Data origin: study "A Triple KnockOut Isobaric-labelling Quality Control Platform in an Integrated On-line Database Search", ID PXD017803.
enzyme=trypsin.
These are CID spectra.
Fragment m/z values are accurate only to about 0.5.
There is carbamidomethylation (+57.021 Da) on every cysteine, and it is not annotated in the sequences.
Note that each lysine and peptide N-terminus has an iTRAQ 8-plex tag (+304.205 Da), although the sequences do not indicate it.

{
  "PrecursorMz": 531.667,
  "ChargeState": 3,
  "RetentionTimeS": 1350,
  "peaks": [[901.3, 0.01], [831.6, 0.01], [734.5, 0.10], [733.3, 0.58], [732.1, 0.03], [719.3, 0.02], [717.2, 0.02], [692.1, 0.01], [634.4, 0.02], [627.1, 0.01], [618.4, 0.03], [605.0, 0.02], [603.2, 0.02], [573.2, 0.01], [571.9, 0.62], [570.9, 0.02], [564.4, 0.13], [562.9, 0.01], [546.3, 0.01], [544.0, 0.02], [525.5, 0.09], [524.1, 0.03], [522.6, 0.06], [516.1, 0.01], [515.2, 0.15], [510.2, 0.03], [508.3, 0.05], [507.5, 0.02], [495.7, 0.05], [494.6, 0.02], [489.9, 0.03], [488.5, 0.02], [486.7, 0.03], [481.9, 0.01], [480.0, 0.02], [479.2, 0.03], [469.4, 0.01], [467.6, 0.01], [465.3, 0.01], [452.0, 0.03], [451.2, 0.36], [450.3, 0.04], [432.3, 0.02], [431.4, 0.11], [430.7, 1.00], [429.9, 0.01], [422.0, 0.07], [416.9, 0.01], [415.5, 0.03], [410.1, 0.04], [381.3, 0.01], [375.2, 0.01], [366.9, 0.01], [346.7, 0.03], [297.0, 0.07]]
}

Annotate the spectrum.
mz,ion
451.2,y1
564.4,y2
346.7,y3^2
430.7,y5^2
733.3,b4
515.2,b7^2
571.9,b8^2
525.5,precursor-18^3
452.0,y1 M+1
734.5,b4 M+1

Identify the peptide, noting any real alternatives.
TDLVPAQLK
Confidence: 0.98

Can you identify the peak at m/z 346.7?
Peak at m/z 346.7, assigned y3^2: the last 3 residues (QLK), charge 2+.

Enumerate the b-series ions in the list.
b4, b7 and b8.

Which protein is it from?
Glutathione S-transferase omega-like 2 (ECM4, P36156), residues 197 to 205.